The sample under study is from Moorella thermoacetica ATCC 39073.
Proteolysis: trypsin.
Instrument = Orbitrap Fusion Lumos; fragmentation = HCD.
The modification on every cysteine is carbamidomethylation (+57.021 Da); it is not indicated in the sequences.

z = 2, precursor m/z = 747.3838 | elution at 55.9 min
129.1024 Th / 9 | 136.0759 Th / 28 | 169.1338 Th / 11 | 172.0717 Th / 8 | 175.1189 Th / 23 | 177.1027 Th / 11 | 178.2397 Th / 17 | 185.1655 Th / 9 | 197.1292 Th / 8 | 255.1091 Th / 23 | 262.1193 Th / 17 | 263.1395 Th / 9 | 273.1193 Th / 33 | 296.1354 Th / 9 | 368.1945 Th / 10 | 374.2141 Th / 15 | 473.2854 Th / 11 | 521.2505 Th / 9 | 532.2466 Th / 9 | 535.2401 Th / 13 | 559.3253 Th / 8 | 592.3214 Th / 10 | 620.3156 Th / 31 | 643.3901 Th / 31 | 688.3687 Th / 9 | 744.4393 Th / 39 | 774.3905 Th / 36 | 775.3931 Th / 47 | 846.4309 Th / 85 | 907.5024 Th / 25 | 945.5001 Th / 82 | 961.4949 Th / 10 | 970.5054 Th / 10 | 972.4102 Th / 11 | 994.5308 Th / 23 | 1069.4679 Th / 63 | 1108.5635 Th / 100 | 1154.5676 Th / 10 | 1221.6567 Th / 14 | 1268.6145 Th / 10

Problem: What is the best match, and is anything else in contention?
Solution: GNTLYVASEEAAIR
Confidence: 0.99

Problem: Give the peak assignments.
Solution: 1108.5635 is y(10); 846.4309 is y(8); 945.5001 is y(9); 775.3931 is y(7); 273.1193 is b(3); 136.0759 is imm Y; 175.1189 is y(1); 255.1091 is b(3)-H2O; 1221.6567 is y(11); 368.1945 is b(4)-H2O; 263.1395 is YV internal; 688.3687 is y(6); 172.0717 is b(2); 559.3253 is y(5)
Probable second peptide in the scan: GTHPQVPGPVNCSYTGLVAGAR/3 at m/z 746.71, with 296.1354 is b(3); 374.2141 is y(4); 473.2854 is y(5); 521.2505 is b(5); 620.3156 is b(6); 643.3901 is y(7); 744.4393 is y(8); 774.3905 is b(8); 907.5024 is y(9); 970.5054 is b(10); 994.5308 is y(10); 1154.5676 is y(11)